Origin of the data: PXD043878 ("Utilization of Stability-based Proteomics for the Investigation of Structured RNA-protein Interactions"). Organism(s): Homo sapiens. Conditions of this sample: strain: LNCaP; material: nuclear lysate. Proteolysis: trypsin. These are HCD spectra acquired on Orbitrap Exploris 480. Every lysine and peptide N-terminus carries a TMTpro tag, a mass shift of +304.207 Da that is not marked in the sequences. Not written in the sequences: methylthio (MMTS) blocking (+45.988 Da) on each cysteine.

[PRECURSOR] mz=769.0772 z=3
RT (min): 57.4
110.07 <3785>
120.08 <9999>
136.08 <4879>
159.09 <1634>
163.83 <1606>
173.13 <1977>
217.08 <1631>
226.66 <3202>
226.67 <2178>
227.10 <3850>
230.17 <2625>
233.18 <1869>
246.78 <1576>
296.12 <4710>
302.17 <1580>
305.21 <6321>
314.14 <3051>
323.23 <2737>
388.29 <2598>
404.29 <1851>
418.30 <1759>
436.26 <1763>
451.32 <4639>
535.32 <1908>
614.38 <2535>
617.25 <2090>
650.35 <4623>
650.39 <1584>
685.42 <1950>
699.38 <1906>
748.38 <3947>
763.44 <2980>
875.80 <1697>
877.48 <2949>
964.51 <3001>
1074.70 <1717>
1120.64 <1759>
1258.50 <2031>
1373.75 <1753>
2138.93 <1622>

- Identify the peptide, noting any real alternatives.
  MVDINSPESLTEAYK
Estimated confidence: firm, 99%

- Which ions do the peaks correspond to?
  intact tag: 305.21
Imm-Y: 136.08
internal-SPE-18: 296.12
y(1): 451.32
b(3): 650.35
internal-SPE: 314.14
b(6): 964.51
b(4): 763.44
b(5): 877.48
y(2): 614.38
y(3): 685.42
b(2): 535.32
b(1): 436.26
internal-SLT: 302.17

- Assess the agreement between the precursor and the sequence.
  The theoretical m/z is 769.0796, which gives an error of -3.1 ppm.